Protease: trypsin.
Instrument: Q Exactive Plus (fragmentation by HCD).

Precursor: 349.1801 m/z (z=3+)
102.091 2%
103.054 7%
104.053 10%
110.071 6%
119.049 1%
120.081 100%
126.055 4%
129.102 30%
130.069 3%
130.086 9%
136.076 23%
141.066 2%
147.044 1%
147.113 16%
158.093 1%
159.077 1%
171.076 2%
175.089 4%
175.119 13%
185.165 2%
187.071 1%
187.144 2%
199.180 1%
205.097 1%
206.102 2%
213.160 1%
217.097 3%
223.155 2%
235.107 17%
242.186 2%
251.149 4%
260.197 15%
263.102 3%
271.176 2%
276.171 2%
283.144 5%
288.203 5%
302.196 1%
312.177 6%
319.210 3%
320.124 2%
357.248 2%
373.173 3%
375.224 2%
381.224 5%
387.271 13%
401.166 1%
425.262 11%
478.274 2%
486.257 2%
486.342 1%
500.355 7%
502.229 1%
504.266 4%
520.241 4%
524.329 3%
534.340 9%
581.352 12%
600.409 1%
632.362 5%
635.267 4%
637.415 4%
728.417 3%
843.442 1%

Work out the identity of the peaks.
{"175.119": "y1 +R", "312.177": "y2 +H", "425.262": "y3 +L", "524.329": "y4 +V", "581.352": "y5 +G", "728.417": "y6 +F", "843.442": "y7 +D", "158.093": "y1-NH3", "175.089": "a2", "159.077": "int. AD-CO", "185.165": "int. VL-CO", "187.071": "int. AD", "205.097": "int. FG", "213.160": "int. VL", "223.155": "int. LH-CO", "235.107": "int. DF-CO", "251.149": "int. LH", "263.102": "int. DF", "320.124": "int. DFG", "104.053": "Imm-M", "110.071": "Imm-H", "120.081": "Imm-F"}

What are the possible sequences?
MADFGVLHR - 0.99